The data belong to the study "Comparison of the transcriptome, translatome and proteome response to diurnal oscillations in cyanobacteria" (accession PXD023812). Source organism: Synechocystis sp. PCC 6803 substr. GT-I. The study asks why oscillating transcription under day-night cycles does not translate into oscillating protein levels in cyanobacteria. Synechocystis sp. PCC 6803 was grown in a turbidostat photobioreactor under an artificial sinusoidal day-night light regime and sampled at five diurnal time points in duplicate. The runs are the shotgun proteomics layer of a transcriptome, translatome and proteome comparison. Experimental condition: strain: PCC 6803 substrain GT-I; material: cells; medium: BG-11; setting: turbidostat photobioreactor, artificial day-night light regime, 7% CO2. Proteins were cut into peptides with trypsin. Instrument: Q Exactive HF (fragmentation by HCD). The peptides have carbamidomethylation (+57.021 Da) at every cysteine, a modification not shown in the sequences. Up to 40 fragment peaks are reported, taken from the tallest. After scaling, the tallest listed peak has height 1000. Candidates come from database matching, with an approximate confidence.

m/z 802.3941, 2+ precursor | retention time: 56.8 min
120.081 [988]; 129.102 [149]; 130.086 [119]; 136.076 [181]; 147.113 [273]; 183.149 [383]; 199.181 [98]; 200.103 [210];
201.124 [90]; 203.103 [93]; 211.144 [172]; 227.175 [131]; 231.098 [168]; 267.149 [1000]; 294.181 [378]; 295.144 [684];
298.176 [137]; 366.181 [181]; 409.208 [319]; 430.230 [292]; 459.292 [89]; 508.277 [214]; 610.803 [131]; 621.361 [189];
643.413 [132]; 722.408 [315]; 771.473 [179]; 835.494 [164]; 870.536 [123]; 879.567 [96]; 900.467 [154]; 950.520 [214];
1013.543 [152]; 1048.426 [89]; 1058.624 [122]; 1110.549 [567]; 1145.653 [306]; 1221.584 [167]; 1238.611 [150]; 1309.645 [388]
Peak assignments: Imm-F = 120.081 | y1-H2O = 129.102 | y1-NH3 = 130.086 | y1 = 147.113 | AQ internal = 200.103 | a2 = 267.149 | y2 = 294.181 | b2 = 295.144 | b3 = 366.181 | y3 = 409.208 | y4 = 508.277 | y10-H2O++ = 610.803 | y5 = 621.361 | y6 = 722.408 | y7 = 835.494 | y8 = 950.520 | y9 = 1110.549 | y10-NH3 = 1221.584 | y10 = 1238.611 | y11 = 1309.645
Best candidate: FFAQCDITLVDFK
Match probability: 99%
PTMs: only the fixed ones | Elemental formula: C75H110N16O21S | Calculated mass: 1602.7752 Da | Error: -1.0 ppm | Matched intensity: 68% | Cleavages seen: 11 of 12 | Order not shown by the fragments: none